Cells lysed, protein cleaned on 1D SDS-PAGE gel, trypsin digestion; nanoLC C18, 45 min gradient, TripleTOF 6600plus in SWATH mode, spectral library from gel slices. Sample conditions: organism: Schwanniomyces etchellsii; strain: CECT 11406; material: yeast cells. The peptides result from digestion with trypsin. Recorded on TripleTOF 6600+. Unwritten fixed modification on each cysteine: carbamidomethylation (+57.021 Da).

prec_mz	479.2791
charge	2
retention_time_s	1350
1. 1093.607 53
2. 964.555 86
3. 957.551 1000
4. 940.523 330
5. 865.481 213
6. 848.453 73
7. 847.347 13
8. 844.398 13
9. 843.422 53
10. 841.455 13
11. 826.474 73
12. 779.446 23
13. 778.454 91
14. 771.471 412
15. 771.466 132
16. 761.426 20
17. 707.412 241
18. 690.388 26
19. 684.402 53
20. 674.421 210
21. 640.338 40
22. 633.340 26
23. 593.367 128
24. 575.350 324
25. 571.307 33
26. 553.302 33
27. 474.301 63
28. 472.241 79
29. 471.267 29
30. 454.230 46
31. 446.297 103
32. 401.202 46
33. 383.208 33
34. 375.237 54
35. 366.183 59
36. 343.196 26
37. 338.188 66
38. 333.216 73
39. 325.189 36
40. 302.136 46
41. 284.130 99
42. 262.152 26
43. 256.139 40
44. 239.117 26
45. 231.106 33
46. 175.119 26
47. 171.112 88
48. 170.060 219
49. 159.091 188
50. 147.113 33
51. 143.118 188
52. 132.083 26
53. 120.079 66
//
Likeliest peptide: WPVTVLSR
Estimated confidence: 99%
Formula: C45H72N12O11
Calculated monoisotopic mass: 956.5444 Da
Precursor mass error: -0.7 ppm
Annotated peaks:
159.091: W immonium
175.119: y1
262.152: y2
375.237: y3
383.208: b3
474.301: y4
575.350: y5
674.421: y6
771.471: y7
957.551: p